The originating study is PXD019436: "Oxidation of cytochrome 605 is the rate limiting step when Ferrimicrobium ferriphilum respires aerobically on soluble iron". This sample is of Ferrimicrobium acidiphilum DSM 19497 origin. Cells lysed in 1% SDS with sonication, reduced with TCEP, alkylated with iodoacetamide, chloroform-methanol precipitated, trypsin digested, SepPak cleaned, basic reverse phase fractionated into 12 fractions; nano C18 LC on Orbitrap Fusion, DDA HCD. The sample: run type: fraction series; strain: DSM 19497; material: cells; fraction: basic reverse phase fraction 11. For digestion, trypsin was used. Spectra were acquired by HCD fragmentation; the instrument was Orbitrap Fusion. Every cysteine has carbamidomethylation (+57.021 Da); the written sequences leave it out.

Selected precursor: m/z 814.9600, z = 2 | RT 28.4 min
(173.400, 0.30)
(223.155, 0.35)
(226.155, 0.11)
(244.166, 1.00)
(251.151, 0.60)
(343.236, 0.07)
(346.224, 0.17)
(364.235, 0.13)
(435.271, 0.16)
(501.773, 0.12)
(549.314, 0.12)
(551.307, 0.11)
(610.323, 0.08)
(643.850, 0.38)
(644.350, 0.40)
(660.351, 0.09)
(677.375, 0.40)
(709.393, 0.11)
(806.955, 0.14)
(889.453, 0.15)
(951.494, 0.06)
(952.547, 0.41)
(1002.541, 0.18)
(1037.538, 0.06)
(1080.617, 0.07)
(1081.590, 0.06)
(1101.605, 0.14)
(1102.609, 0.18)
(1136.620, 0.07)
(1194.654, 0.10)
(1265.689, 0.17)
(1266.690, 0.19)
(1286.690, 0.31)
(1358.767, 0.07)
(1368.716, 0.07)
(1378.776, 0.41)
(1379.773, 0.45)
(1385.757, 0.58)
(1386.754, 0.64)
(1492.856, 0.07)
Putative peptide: HLLANQPDLVNAVPK, confident
PTMs: none
Chemical formula: C73H121N21O21
Theoretical neutral mass: 1627.9046 Da
Error: +0.5 ppm
Explained intensity: 89%
Bond coverage: 10 of 14
Organism: Ferrimicrobium acidiphilum
Peak assignments: a2 223.155, y2-H2O 226.155, y2 244.166, b2 251.151, y3 343.236, b3-H2O 346.224, b3 364.235, b4 435.271, b9++ 501.773, b5 549.314, b10++ 551.307, internal PDLVNA 610.323, b12++ 643.850, b12++ isotope 644.350, b6-NH3 660.351, b6 677.375, b8 889.453, y9 952.547, b9 1002.541, y10 1080.617, b10 1101.605, b10 isotope 1102.609, y11 1194.654, y12 1265.689, y12 isotope 1266.690, b12 1286.690, y13 1378.776, y13 isotope 1379.773, b13 1385.757, b13 isotope 1386.754